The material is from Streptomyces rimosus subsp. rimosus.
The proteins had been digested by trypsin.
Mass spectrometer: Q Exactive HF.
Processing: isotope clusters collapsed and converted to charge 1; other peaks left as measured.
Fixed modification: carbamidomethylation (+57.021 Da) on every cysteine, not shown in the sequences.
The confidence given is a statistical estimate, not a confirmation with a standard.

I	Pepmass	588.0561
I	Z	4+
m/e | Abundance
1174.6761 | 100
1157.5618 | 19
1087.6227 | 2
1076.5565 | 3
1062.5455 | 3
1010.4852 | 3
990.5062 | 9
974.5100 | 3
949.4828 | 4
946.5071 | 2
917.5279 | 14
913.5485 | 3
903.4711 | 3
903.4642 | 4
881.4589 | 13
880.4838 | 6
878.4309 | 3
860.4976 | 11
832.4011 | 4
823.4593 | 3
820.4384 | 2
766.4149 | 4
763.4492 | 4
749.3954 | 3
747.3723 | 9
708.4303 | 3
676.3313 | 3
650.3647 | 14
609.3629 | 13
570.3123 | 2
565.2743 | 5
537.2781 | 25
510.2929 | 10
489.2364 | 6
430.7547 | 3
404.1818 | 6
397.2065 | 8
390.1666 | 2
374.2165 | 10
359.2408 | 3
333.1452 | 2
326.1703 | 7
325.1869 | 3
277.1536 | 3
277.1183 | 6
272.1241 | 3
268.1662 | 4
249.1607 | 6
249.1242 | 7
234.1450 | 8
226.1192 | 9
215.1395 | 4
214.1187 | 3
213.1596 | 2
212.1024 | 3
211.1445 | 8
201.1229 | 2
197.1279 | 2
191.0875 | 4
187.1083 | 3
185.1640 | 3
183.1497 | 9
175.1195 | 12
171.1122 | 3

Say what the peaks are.
y2	234.1450
a2	249.1242
b2	277.1183
y3	397.2065
y4	510.2929
y5	609.3629
y6	708.4303
y7	823.4593
b7	832.4011
y8	880.4838
y10-NH3	1076.5565
b10	1157.5618

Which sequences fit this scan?
* FEDGNRLPLDVNVGDVVLYSK, 99%

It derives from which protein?
Co-chaperonin GroES (groS1, A0ABY3Z3U8), residues 55 to 75.

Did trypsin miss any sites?
The enzyme failed to cut after R6, giving a count of 1.